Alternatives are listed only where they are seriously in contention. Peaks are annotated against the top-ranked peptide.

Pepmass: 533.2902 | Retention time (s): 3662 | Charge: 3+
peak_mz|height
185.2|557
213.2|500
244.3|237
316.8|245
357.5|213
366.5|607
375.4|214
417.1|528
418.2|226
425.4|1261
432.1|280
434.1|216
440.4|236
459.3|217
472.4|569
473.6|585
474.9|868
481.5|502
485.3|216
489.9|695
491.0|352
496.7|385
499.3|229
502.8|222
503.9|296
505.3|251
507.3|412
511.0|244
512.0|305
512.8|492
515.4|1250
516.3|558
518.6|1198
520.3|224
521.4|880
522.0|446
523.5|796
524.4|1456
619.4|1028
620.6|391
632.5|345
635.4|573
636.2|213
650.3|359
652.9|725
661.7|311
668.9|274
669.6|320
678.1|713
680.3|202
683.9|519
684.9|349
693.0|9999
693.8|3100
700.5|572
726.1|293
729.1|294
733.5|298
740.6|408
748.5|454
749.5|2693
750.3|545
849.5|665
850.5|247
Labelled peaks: 244.3: y2+ | 472.4: y4+ | 619.4: y5+ | 748.5: y6+ | 849.5: y7+ | 425.4: y7++ | 474.9: y8++ | 749.5: b7+ | 521.4: a5+ | 620.6: y5+ isotope | 750.3: b7+ isotope
Match: IHANLTVTEFEVPK [99%]
Error: -1.5 ppm
Explained intensity: 21%
Cleavages seen: 6 of 13
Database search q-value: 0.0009
Observed mass: 1596.849 Da

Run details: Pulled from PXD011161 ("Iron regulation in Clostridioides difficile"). The sample material stems from Clostridioides difficile 050-P50-2011. Recorded for this sample: material: cells (cytoplasmic proteome); genotype: wild type; treatment: high iron; dose: 15 µM iron; time: exponential growth phase; medium: Clostridium difficile minimal medium (CDMM). The proteins underwent trypsin digestion. Measured on LTQ Orbitrap Elite (CID). Fragment m/z values are accurate only to about 0.5.